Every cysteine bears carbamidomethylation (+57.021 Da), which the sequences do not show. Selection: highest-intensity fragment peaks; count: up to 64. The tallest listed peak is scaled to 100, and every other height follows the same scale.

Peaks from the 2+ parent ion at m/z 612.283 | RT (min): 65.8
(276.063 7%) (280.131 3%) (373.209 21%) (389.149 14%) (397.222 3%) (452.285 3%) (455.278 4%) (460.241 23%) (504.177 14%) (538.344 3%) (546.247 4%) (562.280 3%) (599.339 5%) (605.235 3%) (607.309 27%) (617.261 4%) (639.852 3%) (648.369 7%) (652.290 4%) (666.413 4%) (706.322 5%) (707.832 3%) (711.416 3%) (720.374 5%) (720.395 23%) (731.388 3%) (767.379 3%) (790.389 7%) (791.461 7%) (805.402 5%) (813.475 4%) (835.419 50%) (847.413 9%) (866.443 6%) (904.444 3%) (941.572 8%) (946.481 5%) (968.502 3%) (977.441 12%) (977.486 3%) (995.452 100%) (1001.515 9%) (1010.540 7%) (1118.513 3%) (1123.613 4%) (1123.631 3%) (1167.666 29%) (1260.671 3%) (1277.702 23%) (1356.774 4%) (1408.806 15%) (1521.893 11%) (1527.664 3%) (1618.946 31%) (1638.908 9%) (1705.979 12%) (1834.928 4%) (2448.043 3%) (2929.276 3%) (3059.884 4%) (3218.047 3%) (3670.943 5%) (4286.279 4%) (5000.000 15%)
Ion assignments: y3 +PEK = 373.209, y4 +S = 460.241, y5 +F = 607.309, y6 +L = 720.395, y7 +D = 835.419, y8 +C = 995.452, b3 +DIC = 389.149, b4 +D = 504.177, b5 +L = 617.261, y8-H2O = 977.441, internal CD = 276.063
Likeliest peptide: DICDLFSPEK
ID confidence: almost certain, 99%
Alternatives: none in contention
Mods: only the fixed ones
Formula: C53H82N12O19S
Monoisotopic mass: 1222.5540 Da
Share of listed intensity explained: 46%
Backbone bonds with an ion: 6 of 9
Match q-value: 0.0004
Observed mass: 1222.551 Da
Order not shown by the fragments: D1-I2, P8-K10

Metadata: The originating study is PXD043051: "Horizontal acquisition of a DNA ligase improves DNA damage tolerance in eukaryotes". Origin (species): Adineta vaga. The sample: material: whole animal soluble protein extract. Protease: trypsin. These spectra were measured on timsTOF Pro.